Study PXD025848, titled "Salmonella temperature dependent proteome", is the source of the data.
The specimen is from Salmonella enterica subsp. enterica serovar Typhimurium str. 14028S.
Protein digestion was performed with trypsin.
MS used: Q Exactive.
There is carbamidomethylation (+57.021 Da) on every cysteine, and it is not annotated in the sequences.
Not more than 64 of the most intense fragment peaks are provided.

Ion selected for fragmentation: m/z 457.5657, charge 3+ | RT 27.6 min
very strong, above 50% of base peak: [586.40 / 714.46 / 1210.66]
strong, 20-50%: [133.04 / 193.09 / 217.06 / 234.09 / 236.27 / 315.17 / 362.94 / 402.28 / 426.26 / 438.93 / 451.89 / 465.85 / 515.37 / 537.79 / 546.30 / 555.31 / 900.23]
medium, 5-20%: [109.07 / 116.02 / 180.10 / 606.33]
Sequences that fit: {"CTEEHQAIVRK": "very high"}
Mods: only the fixed ones | Calculated mass: 1369.6772 Da | Precursor mass error: -1.4 ppm | Intensity explained: 65% | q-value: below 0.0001 | Residues the ladder does not order: V9-K11
Ions assigned: 402.28 (y3) | 515.37 (y4) | 586.40 (y5) | 714.46 (y6) | 426.26 (y7^2+) | 555.31 (y9^2+) | 1210.66 (y10) | 546.30 (y9-H2O^2+) | 133.04 (a1) | 234.09 (a2) | 451.89 (p-NH3^3+)